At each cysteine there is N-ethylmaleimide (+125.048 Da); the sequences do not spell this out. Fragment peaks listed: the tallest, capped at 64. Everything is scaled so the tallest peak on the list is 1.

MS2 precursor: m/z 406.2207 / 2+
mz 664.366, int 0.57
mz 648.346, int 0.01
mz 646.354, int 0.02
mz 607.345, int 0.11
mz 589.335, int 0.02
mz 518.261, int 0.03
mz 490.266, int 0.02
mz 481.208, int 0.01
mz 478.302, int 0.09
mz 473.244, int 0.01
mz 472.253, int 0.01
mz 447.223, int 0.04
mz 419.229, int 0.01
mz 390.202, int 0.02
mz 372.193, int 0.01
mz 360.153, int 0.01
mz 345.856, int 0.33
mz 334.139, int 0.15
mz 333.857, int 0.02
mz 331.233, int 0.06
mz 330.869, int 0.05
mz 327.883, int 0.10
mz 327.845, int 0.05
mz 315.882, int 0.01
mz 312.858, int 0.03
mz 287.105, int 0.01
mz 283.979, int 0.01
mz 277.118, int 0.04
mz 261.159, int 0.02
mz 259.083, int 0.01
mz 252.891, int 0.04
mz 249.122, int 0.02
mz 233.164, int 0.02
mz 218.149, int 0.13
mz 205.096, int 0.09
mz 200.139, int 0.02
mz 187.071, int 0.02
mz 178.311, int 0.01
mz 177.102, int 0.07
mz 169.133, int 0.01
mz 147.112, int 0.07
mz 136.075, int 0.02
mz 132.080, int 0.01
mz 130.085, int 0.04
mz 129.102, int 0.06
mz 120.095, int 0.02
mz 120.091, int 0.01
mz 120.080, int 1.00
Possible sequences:
1. FGEFLAK (99%)
Mods: none
Formula: C40H58N8O10
Precursor mass error: -0.9 ppm
Share of listed intensity explained: 76%
Bonds covered: 6 of 6
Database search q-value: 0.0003
Measured neutral mass: 810.427 Da
Matched peaks: 120.08 -> imm. F, 129.10 -> y1-H2O, 130.09 -> y1-NH3, 147.11 -> y1, 177.10 -> a2, 187.07 -> int GE, 200.14 -> y2-H2O, 205.10 -> b2, 218.15 -> y2, 233.16 -> int FL-CO, 249.12 -> int EF-CO, 261.16 -> int FL, 277.12 -> int EF, 331.23 -> y3, 334.14 -> b3, 372.19 -> int EFL-H2O, 390.20 -> int EFL, 447.22 -> int GEFL, 478.30 -> y4, 481.21 -> b4, 589.34 -> y5-H2O, 607.35 -> y5, 646.35 -> y6-H2O, 664.37 -> y6

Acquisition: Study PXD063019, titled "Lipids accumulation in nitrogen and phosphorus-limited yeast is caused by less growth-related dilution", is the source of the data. The study's record names Yarrowia lipolytica and Rhodotorula toruloides. Experimental condition: strain: IFO0880; material: cells; method: label-free data-dependent acquisition, Orbitrap Fusion Lumos. The protease used was trypsin. Acquired with HCD fragmentation.